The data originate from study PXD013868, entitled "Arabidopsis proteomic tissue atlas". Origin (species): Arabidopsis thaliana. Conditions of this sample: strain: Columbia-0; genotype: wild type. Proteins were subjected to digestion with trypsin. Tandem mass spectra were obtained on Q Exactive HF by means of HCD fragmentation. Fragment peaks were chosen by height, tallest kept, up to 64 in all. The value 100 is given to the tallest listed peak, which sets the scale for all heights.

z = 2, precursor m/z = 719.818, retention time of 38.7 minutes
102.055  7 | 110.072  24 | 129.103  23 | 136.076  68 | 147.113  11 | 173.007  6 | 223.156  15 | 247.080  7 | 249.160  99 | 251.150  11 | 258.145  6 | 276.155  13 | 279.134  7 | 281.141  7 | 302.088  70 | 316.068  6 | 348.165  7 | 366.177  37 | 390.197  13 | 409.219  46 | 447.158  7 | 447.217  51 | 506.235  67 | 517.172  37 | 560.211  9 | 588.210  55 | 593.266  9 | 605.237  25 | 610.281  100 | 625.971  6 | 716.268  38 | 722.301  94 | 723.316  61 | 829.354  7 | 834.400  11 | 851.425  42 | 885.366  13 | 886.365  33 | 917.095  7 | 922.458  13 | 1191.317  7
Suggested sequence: HIDC(+47.98)AQIYGNEK, probability 90%
Modified residues: trioxidation on C4
Precursor neutral mass: 1437.621 Da
Order taken from the database: H1-I2
Assignments:
102.055  7 = immonium E | 110.072  24 = immonium H | 129.103  23 = y1-H2O | 136.076  68 = immonium Y | 147.113  11 = y1 | 173.007  6 = ? | 223.156  15 = a2 | 247.080  7 = ? | 249.160  99 = ? | 251.150  11 = b2 | 258.145  6 = y2-H2O | 276.155  13 = y2 | 279.134  7 = ? | 281.141  7 = ? | 302.088  70 = ? | 316.068  6 = ? | 348.165  7 = b3-H2O | 366.177  37 = b3 | 390.197  13 = y3 | 409.219  46 = ? | 447.158  7 = ? | 447.217  51 = y4 | 506.235  67 = ? | 517.172  37 = b4 | 560.211  9 = a5 | 588.210  55 = b5 | 593.266  9 = y5-NH3 | 605.237  25 = ? | 610.281  100 = y5 | 625.971  6 = ? | 716.268  38 = b6 | 722.301  94 = ? | 723.316  61 = ? | 829.354  7 = b7 | 834.400  11 = y7-NH3 | 851.425  42 = y7 | 885.366  13 = ? | 886.365  33 = ? | 917.095  7 = ? | 922.458  13 = y8 | 1191.317  7 = ?